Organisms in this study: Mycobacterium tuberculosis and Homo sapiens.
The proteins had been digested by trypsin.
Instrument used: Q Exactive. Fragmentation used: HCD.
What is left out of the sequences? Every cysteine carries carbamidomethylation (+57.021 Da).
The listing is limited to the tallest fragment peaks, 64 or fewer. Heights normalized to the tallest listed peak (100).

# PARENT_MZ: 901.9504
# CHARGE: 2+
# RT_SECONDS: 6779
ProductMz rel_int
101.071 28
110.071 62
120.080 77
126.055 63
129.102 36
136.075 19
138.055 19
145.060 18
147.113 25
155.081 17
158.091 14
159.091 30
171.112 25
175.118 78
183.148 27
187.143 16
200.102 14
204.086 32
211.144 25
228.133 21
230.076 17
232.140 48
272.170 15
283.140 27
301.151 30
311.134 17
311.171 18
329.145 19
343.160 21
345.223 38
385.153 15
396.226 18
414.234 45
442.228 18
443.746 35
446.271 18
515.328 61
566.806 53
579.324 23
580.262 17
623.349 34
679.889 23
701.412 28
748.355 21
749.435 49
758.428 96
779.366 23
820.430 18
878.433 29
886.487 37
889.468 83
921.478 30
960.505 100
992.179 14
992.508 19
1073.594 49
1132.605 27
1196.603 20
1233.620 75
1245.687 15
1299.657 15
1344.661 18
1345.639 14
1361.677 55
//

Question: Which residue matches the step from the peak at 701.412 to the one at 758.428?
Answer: Spacing 57.016 -> glycine (G), residue mass 57.021.

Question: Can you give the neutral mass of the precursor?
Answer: Using (m/z − 1.00728) × 2, the mass is 1801.886 Da.

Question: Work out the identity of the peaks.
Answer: 175.118 is y(1) +R | 232.140 is y(2) +G | 345.223 is y(3) +L | 515.328 is y(5) +GL | 701.412 is y(6) +W | 758.428 is y(7) +G | 889.468 is y(8) +M | 960.505 is y(9) +A | 1073.594 is y(10) +L | 1233.620 is y(11) +C | 1361.677 is y(12) +Q | 171.112 is b(2) +LG | 343.160 is b(4) +N(deam)G | 442.228 is b(5) +V | 158.091 is y(1)-NH3 | 1344.661 is y(12)-NH3 | 414.234 is a(5) | 230.076 is internal GN(deam)G | 329.145 is internal GN(deam)GV | 101.071 is Q immonium | 159.091 is W immonium

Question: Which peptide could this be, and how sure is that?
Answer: LGN(deam)GVQCLAMGWGLLGR
Conf.: 98%

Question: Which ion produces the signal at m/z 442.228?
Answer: The peak at m/z 442.228 is the ion b(5), which here means the first 5 residues (LGNGV), charge 1+.